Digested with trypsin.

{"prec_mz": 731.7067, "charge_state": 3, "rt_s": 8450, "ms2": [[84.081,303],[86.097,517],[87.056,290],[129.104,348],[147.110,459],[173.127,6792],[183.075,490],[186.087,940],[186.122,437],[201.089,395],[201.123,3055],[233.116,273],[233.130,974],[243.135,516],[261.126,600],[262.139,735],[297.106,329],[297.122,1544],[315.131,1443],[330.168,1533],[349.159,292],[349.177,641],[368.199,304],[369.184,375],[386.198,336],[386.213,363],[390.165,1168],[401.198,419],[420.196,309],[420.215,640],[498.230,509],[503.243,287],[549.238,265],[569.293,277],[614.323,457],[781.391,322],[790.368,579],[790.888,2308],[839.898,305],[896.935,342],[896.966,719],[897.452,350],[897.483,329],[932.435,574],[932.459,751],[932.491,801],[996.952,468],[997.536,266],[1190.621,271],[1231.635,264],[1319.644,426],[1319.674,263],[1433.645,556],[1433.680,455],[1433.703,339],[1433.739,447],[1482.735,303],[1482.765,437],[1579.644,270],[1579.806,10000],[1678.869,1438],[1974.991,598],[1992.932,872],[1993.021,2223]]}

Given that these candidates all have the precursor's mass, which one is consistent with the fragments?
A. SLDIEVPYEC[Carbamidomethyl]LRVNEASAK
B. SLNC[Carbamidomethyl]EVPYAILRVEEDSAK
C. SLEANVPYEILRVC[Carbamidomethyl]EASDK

SLEANVPYEILRVC[Carbamidomethyl]EASDK (C). In terms of matched b and y ions, the counts are 5 for A, 6 for B and 20 for C.

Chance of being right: 0.99
Identified fragments:
147.110 y1
262.139 y2
349.177 y3
420.215 y4
549.238 y5
1190.621 y10
1319.674 y11
1482.735 y12
1579.806 y13
790.368 y13^2
1678.869 y14
839.898 y14^2
896.935 y15^2
932.459 y16^2
1992.932 y17
996.952 y17^2
201.123 b2
330.168 b3
401.198 b4
614.323 b6
129.104 y1-H2O
781.391 y13-H2O^2
1974.991 y17-H2O
498.230 b5-NH3
173.127 a2
183.075 int. EA-H2O
186.087 int. AN
201.089 int. EA
233.130 int. PY-CO
243.135 int. LE
261.126 int. PY
297.122 int. EAN-H2O
315.131 int. EAN
390.165 int. PYE
503.243 int. PYEI
84.081 immonium K-NH3
86.097 immonium L/I
87.056 immonium N